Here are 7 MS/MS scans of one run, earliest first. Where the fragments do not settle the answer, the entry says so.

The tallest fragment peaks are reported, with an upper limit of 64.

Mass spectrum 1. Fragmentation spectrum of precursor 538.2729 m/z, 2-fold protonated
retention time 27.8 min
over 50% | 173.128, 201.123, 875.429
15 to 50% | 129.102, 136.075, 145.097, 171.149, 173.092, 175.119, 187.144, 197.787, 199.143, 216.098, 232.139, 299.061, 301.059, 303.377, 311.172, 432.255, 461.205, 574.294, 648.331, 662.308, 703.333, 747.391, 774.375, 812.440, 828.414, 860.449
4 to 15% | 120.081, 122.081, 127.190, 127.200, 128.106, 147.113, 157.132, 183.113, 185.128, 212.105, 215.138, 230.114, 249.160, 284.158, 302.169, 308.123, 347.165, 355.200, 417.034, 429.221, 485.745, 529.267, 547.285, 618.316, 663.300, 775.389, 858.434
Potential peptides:
1) SLTAEINN(deam)GR [high]
Monoisotopic mass: 1074.5306 Da; Error: +0.6 ppm; Cleavages seen: 8 of 9; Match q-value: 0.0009; Residues the ladder does not order: S1-L2
Peak annotations:
| m/z | ion |
|---|---|
| 173.128 | a2 |
| 875.429 | y8 |
| 201.123 | b2 |
| 232.139 | y2 |
| 774.375 | y7 |
| 703.333 | y6 |
| 574.294 | y5 |
| 173.092 | int. TA |
| 187.144 | int. LT-CO |
| 175.119 | y1 |
| 461.205 | y4 |
| 145.097 | int. TA-CO |
| 215.138 | int. LT |
| 183.113 | b2-H2O |
| 284.158 | b3-H2O |
| 355.200 | b4-H2O |
| 302.169 | b3 |
| 529.267 | precursor-H2O 2+ |
| 347.165 | y3 |
| 485.745 | y9-H2O 2+ |

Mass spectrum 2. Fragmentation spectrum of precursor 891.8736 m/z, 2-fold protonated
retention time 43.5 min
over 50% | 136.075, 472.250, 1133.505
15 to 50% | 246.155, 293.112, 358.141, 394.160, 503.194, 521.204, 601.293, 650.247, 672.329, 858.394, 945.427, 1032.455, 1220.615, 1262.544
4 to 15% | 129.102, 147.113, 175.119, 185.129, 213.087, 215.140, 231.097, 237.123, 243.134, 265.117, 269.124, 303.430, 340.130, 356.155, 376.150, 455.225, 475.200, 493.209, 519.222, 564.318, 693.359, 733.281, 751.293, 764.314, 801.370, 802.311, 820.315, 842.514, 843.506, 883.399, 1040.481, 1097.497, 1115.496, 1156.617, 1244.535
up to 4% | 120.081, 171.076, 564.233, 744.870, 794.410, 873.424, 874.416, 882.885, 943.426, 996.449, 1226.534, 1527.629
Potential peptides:
1) C(pyrocam)LTYETSSGEAEPEAR [medium]
Peak annotations:
| m/z | ion |
|---|---|
| 472.250 | y4 |
| 136.075 | Imm-Y |
| 1133.505 | y11 |
| 1032.455 | y10 |
| 945.427 | y9 |
| 858.394 | y8 |
| 503.194 | b4-H2O |
| 672.329 | y6 |
| 293.112 | int. YE |
| 246.155 | y2 |
| 358.141 | b3 |
| 1262.544 | y12 |
| 601.293 | y5 |
| 521.204 | b4 |
| 394.160 | int. TYE |
| 650.247 | b5 |
| 175.119 | y1 |
| 751.293 | b6 |
| 801.370 | y7 |
| 493.209 | a4 |
| 820.315 | b7-H2O |
| 340.130 | b3-H2O |
| 1244.535 | y12-H2O |
| 265.117 | int. TY |
| 733.281 | b6-H2O |
| 376.150 | int. TYE-H2O |
| 237.123 | int. TY-CO |
| 455.225 | y4-NH3 |
| 231.097 | int. ET |
| 213.087 | int. ET-H2O |
| 1115.496 | y11-H2O |
| 215.140 | int. LT |

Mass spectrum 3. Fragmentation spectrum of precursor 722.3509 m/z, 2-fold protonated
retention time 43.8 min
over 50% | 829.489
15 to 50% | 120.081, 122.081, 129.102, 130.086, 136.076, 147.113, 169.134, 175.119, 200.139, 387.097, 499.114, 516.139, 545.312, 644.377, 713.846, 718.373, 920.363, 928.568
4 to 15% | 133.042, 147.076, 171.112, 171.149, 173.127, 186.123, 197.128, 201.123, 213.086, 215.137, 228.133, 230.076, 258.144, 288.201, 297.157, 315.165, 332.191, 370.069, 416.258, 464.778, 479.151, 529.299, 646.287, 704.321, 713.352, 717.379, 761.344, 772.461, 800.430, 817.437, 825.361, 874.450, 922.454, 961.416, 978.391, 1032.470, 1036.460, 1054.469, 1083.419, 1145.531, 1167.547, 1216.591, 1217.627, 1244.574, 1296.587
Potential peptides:
1) C(cam)N(-nh3)EEVGKVEQLR [medium]
Peak annotations:
| m/z | ion |
|---|---|
| 829.489 | y7 |
| 175.119 | y1 |
| 387.097 | b3 |
| 516.139 | b4 |
| 644.377 | y5 |
| 928.568 | y8 |
| 499.114 | b4-NH3 |
| 545.312 | y4 |
| 713.846 | precursor-NH3 2+ |
| 713.352 | precursor-H2O 2+ |
| 529.299 | y9 2+ |
| 464.778 | y8 2+ |
| 772.461 | y6 |
| 288.201 | y2 |
| 416.258 | y3 |
| 133.042 | a1 |
| 370.069 | b3-NH3 |

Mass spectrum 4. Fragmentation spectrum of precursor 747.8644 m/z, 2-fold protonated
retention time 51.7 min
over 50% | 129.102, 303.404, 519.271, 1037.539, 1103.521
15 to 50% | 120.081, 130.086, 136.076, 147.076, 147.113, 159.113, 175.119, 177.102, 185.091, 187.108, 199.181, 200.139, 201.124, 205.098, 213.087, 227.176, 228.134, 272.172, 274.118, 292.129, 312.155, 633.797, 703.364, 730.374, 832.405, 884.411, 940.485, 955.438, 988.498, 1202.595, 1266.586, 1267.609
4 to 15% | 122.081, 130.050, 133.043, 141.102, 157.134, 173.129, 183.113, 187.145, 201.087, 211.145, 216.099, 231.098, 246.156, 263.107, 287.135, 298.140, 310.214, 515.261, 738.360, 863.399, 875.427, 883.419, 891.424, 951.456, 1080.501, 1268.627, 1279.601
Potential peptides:
1) GFSVDGVENEDVVK selected as M+1 [high]
Monoisotopic mass: 1492.7046 Da; Cleavages seen: 7 of 13; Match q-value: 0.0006; Residues the ladder does not order: G1-F2, G6-V7, N9-V13
Peak annotations:
| m/z | ion |
|---|---|
| 129.102 | y1-H2O |
| 1103.521 | y10 |
| 120.081 | Imm-F |
| 988.498 | y9 |
| 147.113 | y1 |
| 832.405 | y7 |
| 274.118 | b3-H2O |
| 177.102 | a2 |
| 1202.595 | y11 |
| 205.098 | b2 |
| 292.129 | b3 |
| 130.086 | y1-NH3 |
| 703.364 | y6 |
| 738.360 | precursor-H2O 2+ |

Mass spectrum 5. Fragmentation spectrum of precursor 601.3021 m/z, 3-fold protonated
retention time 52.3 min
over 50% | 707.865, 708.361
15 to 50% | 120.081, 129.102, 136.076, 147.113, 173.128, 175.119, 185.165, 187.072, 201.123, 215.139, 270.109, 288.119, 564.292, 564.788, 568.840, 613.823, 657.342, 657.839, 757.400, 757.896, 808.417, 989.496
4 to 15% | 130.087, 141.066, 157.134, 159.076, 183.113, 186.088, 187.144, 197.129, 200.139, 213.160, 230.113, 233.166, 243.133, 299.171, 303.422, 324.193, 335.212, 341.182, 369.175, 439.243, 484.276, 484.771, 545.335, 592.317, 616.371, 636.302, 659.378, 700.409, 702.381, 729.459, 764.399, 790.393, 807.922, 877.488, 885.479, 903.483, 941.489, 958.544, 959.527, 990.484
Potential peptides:
1) GETVTSVC(cam)PSN(deam)GRPIAR [low]
Peak annotations:
| m/z | ion |
|---|---|
| 708.361 | y13 2+ |
| 657.839 | y12 2+ |
| 187.072 | b2 |
| 270.109 | b3-H2O |
| 757.896 | y14 2+ |
| 564.788 | y10 2+ |
| 288.119 | b3 |
| 175.119 | y1 |
| 808.417 | y15 2+ |
| 159.076 | a2 |
| 369.175 | b4-H2O |
| 484.771 | y9 2+ |
| 335.212 | y6 2+ |

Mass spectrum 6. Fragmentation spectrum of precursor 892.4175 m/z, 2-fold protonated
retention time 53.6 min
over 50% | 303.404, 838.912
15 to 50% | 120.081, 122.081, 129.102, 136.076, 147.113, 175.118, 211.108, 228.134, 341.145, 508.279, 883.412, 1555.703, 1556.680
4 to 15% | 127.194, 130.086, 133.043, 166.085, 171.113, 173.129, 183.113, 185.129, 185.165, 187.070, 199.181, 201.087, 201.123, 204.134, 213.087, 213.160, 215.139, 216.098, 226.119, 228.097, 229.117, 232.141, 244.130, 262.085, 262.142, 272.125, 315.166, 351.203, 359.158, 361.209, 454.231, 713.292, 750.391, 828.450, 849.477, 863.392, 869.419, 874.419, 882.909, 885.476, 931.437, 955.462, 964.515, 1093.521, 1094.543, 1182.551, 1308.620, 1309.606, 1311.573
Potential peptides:
1) VQSC(cam)SQEDVEIFVDK selected as M+1 [high]
Monoisotopic mass: 1781.8142 Da; Cleavages seen: 11 of 14; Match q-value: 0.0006; Residues the ladder does not order: V1-Q2, S5-Q6, E10-I11
Peak annotations:
| m/z | ion |
|---|---|
| 129.102 | y1-H2O |
| 228.134 | b2 |
| 508.279 | y4 |
| 1555.703 | y13 |
| 147.113 | y1 |
| 120.081 | Imm-F |
| 883.412 | precursor-NH3 2+ |
| 211.108 | b2-NH3 |
| 1308.620 | y11 |
| 1093.521 | y9 |
| 130.086 | y1-NH3 |
| 882.909 | precursor-H2O 2+ |
| 964.515 | y8 |
| 133.043 | Imm-C(cam) |
| 262.142 | y2 |
| 361.209 | y3 |
| 315.166 | b3 |
| 750.391 | y6 |
| 849.477 | y7 |
| 244.130 | y2-H2O |

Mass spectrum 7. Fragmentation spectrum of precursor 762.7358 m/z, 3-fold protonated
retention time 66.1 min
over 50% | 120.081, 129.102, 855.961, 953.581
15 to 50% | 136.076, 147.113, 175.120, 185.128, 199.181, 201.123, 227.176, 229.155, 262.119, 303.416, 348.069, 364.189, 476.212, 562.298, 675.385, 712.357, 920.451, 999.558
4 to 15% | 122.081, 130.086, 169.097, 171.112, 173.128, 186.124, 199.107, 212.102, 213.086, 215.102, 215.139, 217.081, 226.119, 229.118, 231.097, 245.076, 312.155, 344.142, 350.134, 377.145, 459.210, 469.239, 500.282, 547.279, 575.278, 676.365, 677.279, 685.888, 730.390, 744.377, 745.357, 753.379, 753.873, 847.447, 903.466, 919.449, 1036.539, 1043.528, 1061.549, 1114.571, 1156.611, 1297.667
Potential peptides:
1) VDFNVPQDKKDPNIITNTAR selected as M+1 [high]
Monoisotopic mass: 2284.1812 Da; Cleavages seen: 10 of 19; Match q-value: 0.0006; Residues the ladder does not order: V1-D2, F3-N4, P6-D8, P12-I14, T16-A19
Peak annotations:
| m/z | ion |
|---|---|
| 855.961 | y15 2+ |
| 120.081 | Imm-F |
| 999.558 | y9 |
| 476.212 | b4 |
| 562.298 | y5 |
| 675.385 | y6 |
| 175.120 | y1 |
| 712.357 | int. PQDKKD |
| 575.278 | b5 |
| 377.145 | int. DFN |
| 847.447 | y15-NH3 2+ |
| 1043.528 | b9 |
| 469.239 | int. PQDK |
| 215.102 | b2 |
| 1114.571 | y10 |
| 500.282 | y9 2+ |
| 685.888 | y12 2+ |

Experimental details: Proteins were proteolysed with trypsin. Fragmentation method: HCD.